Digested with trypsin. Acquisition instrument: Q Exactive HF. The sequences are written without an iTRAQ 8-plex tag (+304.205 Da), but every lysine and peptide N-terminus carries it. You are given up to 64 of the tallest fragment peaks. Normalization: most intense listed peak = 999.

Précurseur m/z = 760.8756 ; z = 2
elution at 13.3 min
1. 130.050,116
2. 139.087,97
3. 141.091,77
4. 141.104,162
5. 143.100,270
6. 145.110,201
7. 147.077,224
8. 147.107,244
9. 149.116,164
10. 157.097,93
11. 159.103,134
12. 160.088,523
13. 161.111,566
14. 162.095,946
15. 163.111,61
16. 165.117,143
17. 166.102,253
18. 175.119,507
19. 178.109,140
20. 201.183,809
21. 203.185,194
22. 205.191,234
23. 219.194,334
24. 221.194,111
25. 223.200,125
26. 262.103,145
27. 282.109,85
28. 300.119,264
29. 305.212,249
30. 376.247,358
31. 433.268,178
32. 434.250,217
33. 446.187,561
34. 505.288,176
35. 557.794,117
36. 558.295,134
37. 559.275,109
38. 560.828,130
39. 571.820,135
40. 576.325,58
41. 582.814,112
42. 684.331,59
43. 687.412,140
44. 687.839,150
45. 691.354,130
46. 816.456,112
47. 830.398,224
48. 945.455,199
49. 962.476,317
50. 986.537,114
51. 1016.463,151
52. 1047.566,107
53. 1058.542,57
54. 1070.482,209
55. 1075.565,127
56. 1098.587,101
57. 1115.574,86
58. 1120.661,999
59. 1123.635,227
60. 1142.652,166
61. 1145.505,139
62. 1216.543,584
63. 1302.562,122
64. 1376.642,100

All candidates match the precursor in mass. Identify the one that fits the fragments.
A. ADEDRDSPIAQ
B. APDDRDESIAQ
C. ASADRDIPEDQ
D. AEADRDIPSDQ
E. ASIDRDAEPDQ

Chosen: D (AEADRDIPSDQ).

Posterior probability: 99%
What each peak is: 147.077 y1; 262.103 y2; 446.187 y4; 559.275 y5; 830.398 y7; 1016.463 y9; 1145.505 y10; 376.247 b1; 505.288 b2; 576.325 b3; 691.354 b4; 962.476 b6; 1075.565 b7; 687.839 b10 2+; 130.050 y1-NH3; 945.455 b6-NH3; 1058.542 b7-NH3; 1047.566 a7; 282.109 int. PSD-H2O; 300.119 int. PSD; 305.212 intact tag